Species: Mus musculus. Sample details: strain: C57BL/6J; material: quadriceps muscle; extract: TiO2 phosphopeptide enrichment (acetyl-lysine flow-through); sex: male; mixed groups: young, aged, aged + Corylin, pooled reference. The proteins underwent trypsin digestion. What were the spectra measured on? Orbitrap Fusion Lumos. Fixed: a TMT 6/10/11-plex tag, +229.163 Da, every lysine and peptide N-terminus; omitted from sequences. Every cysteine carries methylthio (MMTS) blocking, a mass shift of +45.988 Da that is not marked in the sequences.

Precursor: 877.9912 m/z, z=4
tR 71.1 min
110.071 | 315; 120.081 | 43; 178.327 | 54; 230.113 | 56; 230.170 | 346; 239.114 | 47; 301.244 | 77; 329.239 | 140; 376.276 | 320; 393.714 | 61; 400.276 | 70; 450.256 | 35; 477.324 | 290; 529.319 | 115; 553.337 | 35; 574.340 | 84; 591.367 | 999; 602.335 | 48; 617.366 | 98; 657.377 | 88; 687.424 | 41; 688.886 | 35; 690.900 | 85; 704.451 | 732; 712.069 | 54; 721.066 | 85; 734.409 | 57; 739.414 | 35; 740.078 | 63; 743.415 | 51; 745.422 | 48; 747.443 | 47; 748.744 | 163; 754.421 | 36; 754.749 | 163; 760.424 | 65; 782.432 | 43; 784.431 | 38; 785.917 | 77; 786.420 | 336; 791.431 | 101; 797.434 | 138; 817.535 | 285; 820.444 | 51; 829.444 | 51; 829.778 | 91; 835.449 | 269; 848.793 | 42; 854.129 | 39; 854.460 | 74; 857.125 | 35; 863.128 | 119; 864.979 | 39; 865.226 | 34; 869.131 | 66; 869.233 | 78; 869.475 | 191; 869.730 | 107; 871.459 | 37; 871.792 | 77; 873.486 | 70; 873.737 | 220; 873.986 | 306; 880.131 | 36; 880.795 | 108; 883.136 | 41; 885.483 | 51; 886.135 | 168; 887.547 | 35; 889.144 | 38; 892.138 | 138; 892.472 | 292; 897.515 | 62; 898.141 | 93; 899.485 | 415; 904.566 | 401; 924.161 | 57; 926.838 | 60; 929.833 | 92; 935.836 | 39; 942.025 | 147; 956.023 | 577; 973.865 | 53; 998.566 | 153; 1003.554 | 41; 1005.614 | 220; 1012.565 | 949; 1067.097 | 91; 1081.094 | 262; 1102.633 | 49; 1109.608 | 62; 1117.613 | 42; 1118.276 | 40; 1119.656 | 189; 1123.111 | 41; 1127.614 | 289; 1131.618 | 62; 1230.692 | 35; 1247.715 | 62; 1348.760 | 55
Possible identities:
1. VAEQELLDASERVQLLHTQNTSLINTK (confident, 99%)
Mods: only the fixed ones | Precursor mass error: +1.5 ppm | Explained intensity: 71% | Bonds covered: 21 of 26 | Protein: Myosin-4 (Myh4, Q5SX39) | Species: Mus musculus | Neutral mass: 3507.936 Da | Residues the ladder does not order: L6-D8, A9-R12
Identified fragments: y1 at 376.276 | y2 at 477.324 | y3 at 591.367 | y4 at 704.451 | y5 at 817.535 | y6 at 904.566 | y7 at 1005.614 | y8 at 1119.656 | y9 at 1247.715 | y10 at 1348.760 | y11^2 at 743.415 | b1 at 329.239 | b2 at 400.276 | b3 at 529.319 | b4 at 657.377 | b5 at 786.420 | b8 at 1127.614 | b12^2 at 785.917 | b13^2 at 835.449 | b14^2 at 899.485 | b15^2 at 956.023 | b16^2 at 1012.565 | b17^2 at 1081.094 | b17^3 at 721.066 | b18^2 at 1131.618 | b18^3 at 754.749 | b19^3 at 797.434 | b21^3 at 869.131 | b22^3 at 898.141 | b23^3 at 935.836 | y3-NH3 at 574.340 | y4-NH3 at 687.424 | y6-NH3 at 887.547 | y8-NH3 at 1102.633 | y9-NH3 at 1230.692 | y11-H2O^2 at 734.409 | b8-H2O at 1109.608 | b16-H2O^2 at 1003.554 | b18-NH3^2 at 1123.111 | a1 at 301.244 | precursor-H2O^4 at 873.486 | precursor-NH3^4 at 873.737 | int(TQ) at 230.113 | int(HT) at 239.114 | imm H at 110.071 | tag ion at 230.170 | precursor-NH3^4 13C at 873.986